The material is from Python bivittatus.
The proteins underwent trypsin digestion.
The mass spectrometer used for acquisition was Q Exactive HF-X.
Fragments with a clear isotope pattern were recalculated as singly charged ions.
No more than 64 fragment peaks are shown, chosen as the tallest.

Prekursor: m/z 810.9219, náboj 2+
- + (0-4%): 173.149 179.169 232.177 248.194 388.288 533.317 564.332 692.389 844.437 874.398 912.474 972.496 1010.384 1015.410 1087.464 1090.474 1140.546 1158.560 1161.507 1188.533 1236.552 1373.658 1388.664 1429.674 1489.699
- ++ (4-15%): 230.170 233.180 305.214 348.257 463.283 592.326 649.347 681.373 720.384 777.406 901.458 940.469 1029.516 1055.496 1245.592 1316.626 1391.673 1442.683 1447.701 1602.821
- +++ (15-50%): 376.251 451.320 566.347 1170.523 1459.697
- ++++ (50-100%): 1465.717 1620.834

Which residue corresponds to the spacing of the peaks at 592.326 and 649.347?
That is a gap of 57.021, so it matches glycine (G) (residue mass 57.021).

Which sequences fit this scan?
- [TMTpro]-ASEGAGYDDK[TMTpro]: near certain

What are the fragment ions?
1620.83 → precursor
451.32 → y1
376.25 → b1
1170.52 → b9
566.35 → y2
1055.50 → b8
1029.52 → y7
1245.59 → y9
592.33 → b3
901.46 → y5
305.21 → cleaved tag
720.38 → b5
681.37 → y3
777.41 → b6
649.35 → b4
348.26 → a1
463.28 → b2
940.47 → b7
972.50 → y6
844.44 → y4
692.39 → a5
564.33 → a3
1158.56 → y8
912.47 → a7
1140.55 → y8-H2O

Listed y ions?
y1, y2, y3, y4, y5, y6, y7, y8 and y9.

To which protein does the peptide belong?
Coagulation factor VIII (F8, A0A9F2WEQ9), residues 116 to 125.